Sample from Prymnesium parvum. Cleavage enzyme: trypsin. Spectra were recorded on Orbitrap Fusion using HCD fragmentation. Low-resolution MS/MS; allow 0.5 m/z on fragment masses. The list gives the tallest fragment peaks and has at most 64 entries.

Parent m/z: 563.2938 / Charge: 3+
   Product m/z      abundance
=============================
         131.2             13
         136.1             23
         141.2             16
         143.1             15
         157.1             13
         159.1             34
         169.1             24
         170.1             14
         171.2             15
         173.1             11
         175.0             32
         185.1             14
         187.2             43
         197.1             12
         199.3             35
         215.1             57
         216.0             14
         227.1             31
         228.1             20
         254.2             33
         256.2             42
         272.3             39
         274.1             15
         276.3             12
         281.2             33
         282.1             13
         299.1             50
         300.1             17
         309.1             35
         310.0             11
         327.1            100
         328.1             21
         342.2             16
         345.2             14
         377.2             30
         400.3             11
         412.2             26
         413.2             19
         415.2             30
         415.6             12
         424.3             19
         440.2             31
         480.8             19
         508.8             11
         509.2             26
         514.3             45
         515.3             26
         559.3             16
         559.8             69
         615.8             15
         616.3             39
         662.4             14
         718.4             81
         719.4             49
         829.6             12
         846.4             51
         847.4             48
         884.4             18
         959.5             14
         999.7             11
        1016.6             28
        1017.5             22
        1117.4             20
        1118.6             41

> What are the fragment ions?
y1 175.0, y2 276.3, y3 377.2, y4 514.3, y6 718.4, y7 846.4, y8 959.5, y9 1016.6, y9^2 509.2, y10^2 559.3, y11^2 616.3, b2 187.2, b3 274.1, b4 345.2, y1-H2O 157.1, b2-H2O 169.1, b3-H2O 256.2, b4-H2O 327.1, a2 159.1, y6 M+1 719.4, y9 M+1 1017.5

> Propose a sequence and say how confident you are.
{"EGSALITGLQGFHTTR": "99%"}

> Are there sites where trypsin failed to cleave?
No site was missed.

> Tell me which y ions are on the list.
y1, y2, y3, y4, y6, y7, y8, y9, y10 and y11.